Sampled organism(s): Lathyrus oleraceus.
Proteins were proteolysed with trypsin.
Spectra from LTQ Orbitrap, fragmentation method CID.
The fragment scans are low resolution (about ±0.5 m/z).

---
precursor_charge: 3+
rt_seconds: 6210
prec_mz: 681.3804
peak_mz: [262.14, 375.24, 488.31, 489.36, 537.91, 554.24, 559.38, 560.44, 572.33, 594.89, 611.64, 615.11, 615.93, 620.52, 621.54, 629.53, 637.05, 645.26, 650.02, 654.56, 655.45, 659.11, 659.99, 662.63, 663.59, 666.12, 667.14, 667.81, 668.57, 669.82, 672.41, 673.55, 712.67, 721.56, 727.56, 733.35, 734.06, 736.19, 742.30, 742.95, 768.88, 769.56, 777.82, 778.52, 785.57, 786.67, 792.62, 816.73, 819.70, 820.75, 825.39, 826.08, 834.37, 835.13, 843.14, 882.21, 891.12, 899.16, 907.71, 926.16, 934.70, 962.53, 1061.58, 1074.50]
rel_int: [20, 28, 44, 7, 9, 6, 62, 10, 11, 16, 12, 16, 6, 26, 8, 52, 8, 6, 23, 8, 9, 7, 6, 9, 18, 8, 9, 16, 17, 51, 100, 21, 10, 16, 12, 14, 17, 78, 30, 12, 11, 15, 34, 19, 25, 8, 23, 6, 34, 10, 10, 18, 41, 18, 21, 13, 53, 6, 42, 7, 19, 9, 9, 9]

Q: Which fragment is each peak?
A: 262.14 [y2], 375.24 [y3], 488.31 [y4], 489.36 [y4 isotope], 554.24 [b5-H2O], 559.38 [y5], 560.44 [y5 isotope], 572.33 [b5], 620.52 [b11-H2O++], 629.53 [b11++], 645.26 [a6], 650.02 [y11++], 654.56 [y6-H2O], 655.45 [y6-NH3], 672.41 [y6], 673.55 [y6 isotope], 733.35 [b13-H2O++], 736.19 [y13++], 742.30 [b13++], 768.88 [b14-H2O++], 777.82 [b14++], 785.57 [y7], 786.67 [y7 isotope], 792.62 [y14++], 834.37 [b15++], 843.14 [y15++], 882.21 [b16-H2O++], 891.12 [b16++], 907.71 [y16++], 934.70 [b17++]

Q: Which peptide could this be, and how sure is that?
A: LDETLTANRNEILALLSR (0.99)

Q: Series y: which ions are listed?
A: y2, y3, y4, y5, y6, y7, y11, y13, y14, y15 and y16.

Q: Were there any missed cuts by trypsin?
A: Yes; the enzyme missed 1, after R9.

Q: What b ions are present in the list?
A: b5, b11, b13, b14, b15, b16 and b17.

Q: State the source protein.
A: Sucrose synthase (Sus1, Q9T0M9, Pisum sativum), residues 16 to 33 (shared; other genes: 1).